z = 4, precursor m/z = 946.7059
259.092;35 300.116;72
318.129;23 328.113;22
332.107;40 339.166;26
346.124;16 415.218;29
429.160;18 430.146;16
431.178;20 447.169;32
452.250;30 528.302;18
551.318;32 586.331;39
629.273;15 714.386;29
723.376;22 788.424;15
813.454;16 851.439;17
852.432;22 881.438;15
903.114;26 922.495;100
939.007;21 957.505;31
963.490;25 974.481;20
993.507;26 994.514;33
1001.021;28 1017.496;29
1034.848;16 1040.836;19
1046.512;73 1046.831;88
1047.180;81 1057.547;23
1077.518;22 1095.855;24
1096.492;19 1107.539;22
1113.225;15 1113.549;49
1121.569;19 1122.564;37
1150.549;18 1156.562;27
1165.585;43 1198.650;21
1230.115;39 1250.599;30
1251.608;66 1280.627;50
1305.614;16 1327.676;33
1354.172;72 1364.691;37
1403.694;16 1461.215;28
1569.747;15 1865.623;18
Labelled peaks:
* 788.424 = y6
* 1077.518 = y9 +SSD
* 852.432 = y14++
* 957.505 = y16++ +PI
* 1001.021 = y17++ +S
* 1057.547 = y18++ +L
* 1165.585 = y20++ +SE
* 1230.115 = y21++ +E
* 1280.627 = y22++ +T
* 903.114 = y23+++ +F
* 1403.694 = y24++ +V
* 1461.215 = y25++ +D
* 974.481 = y25+++
* 1017.496 = y26+++ +E
* 1046.512 = y27+++ +S
* 1113.225 = y29+++ +SL
* 318.129 = b3 +STE
* 447.169 = b4 +E
* 1354.172 = b24++
* 1113.549 = y19-NH3++
* 300.116 = b3-H2O
* 429.160 = b4-H2O
* 629.273 = b6-H2O
* 328.113 = internal EES-H2O
* 332.107 = internal SED
* 346.124 = internal EES
* 431.178 = internal SEDV
Rank 1: STEESLSEDVFTESELSPIREELVSSDELRQDK - confident, 99%
Calculated monoisotopic mass: 3782.7858 Da | Intensity explained: 43% | Protein: Oxidation resistance protein 1 (OXR1, Q8N573) | Taxon: Homo sapiens | Precursor neutral mass: 3782.794 Da | Order not fixed by the main ion series: S1-E3, S5-L6, S14-E15, P18-I19, R20-V24, S25-D27, E28-K33

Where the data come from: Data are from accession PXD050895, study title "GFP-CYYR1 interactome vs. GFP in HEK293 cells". The specimen is from Homo sapiens. Experimental condition: strain: HEK293; material: cell lysate; extract: GFP-Trap affinity pull-down. Protease for the digest: trypsin. Fragment spectra were generated by HCD and measured on Q Exactive HF-X.